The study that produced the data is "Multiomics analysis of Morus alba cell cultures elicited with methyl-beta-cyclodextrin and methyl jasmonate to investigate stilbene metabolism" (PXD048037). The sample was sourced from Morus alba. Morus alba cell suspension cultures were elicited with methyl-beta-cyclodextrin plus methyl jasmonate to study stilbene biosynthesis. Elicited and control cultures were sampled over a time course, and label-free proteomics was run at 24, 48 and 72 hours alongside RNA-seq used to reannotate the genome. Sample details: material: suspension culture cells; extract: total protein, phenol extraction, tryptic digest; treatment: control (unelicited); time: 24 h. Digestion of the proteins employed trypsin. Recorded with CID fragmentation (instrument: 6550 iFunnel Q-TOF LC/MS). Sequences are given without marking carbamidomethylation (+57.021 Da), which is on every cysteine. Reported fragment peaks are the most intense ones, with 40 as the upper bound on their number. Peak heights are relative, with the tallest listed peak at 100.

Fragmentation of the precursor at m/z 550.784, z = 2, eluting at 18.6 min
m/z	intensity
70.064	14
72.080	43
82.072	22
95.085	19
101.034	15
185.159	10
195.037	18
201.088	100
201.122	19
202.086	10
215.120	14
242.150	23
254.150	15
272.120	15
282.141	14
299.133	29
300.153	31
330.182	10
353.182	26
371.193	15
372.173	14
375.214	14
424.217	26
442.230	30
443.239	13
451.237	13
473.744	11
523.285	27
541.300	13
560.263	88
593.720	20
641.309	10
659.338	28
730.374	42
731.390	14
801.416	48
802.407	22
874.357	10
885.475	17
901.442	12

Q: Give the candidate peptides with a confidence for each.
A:
1. EAVAAVPDNSK [very strong, 99%]

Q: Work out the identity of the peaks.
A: y5 (560.263), y6 (659.338), y7 (730.374), y8 (801.416), b2 (201.088), b3 (300.153), b4 (371.193), b5 (442.230), b6 (541.300), y3-H2O (330.182), y5-NH3++ (272.120), b3-H2O (282.141), b4-H2O (353.182), b5-H2O (424.217), b6-H2O (523.285), int. AVA (242.150), imm(P) (70.064), imm(V) (72.080)

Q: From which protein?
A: Pectinesterase (L484_012896, W9S4J9, Morus notabilis), residues 257 to 267.

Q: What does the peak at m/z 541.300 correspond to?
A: The annotation at m/z 541.300 is b6, which stands for the first 6 residues (EAVAAV), charge 1+.

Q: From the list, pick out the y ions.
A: y5, y6, y7 and y8.